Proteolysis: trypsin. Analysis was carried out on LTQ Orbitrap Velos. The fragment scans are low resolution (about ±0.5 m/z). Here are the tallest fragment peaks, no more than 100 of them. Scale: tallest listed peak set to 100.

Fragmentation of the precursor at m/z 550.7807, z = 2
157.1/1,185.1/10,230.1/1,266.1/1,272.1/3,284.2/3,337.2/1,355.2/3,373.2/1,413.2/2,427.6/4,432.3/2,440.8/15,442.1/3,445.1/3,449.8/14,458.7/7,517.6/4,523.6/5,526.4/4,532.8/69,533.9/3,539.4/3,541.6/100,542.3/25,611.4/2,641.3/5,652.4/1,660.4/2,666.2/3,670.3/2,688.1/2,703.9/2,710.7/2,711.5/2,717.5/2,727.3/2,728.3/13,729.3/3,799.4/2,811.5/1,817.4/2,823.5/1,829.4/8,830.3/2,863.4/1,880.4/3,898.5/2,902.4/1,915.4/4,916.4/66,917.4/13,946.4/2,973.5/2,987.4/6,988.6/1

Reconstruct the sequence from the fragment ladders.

The precursor has m/z 550.7807 and charge 2+, which gives a neutral mass of 1099.547 Da.

y series, read from the C-terminus, beginning at water plus a proton (19.018):
y2 284.2: +265.2 = a gap that could be H + K/Q
y3 413.2: +129.0 = E
y4 526.4: +113.2 = L/I
y5 641.3: +114.9 = D
y6 728.3: +87.0 = S
y7 829.4: +101.1 = T
y8 916.4: +87.0 = S
y9 987.4: +71.0 = A
Remainder from the last y ion to MH+: 113.2 = L/I

b series, read from the N-terminus, beginning at a proton (1.007):
b2 185.1: +184.1 = a gap that could be A + L/I, or P + S
b3 272.1: +87.0 = S
b? 817.4: +545.3 = residues left unassigned
b? 946.4: +129.0 = E
Going from the last b ion to the whole peptide (MH+ minus water): 136.1 = residues left unassigned

Combined: LASTSDLEE[136.1 Da]. These steps give only the mass of each gap. Read L as L or I.

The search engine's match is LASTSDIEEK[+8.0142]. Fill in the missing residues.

K[+8.0142] weighs 136.109, for the gap of 136.1.
The whole peptide comes to 1099.549 Da, against 1099.547 measured.

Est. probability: 99%
Ions assigned: 185.1 b2, 272.1 b3, 284.2 y2, 355.2 b4-H2O, 413.2 y3, 432.3 a5, 449.8 y8-H2O²⁺, 458.7 y8²⁺, 526.4 y4, 541.6 precursor-H2O²⁺, 641.3 y5, 670.3 b7-H2O, 728.3 y6, 729.3 y6 isotope, 799.4 b8-H2O, 817.4 b8, 829.4 y7, 830.3 y7 isotope, 898.5 y8-H2O, 916.4 y8, 917.4 y8 isotope, 946.4 b9, 987.4 y9, 988.6 y9 isotope